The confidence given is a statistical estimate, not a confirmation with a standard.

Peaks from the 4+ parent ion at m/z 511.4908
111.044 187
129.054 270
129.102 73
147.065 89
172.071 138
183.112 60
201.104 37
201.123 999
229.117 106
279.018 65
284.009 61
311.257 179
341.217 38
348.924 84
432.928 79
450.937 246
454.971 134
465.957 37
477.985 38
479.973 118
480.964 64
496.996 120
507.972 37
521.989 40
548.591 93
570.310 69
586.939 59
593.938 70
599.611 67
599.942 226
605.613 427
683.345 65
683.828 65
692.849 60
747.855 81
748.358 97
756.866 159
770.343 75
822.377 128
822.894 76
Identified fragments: 770.343 [y(6)], 570.310 [y(9)++], 756.866 [y(12)++], 822.377 [y(13)++], 548.591 [y(13)+++], 605.613 [y(15)+++], 229.117 [b(2)], 129.102 [y(1)-H2O], 683.345 [y(11)-H2O++], 683.828 [y(11)-NH3++], 747.855 [y(12)-H2O++], 748.358 [y(12)-NH3++], 201.123 [a(2)], 172.071 [GN internal]
Suggested sequence: DLGNMEEN[Deamidated]KKLEENNHK
Match probability: 90%
Formula: C83H135N25O33S | Monoisotopic mass: 2041.9375 Da | Explained intensity: 50%

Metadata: Source organism: Homo sapiens. Proteolysis: trypsin. Fragmentation | HCD.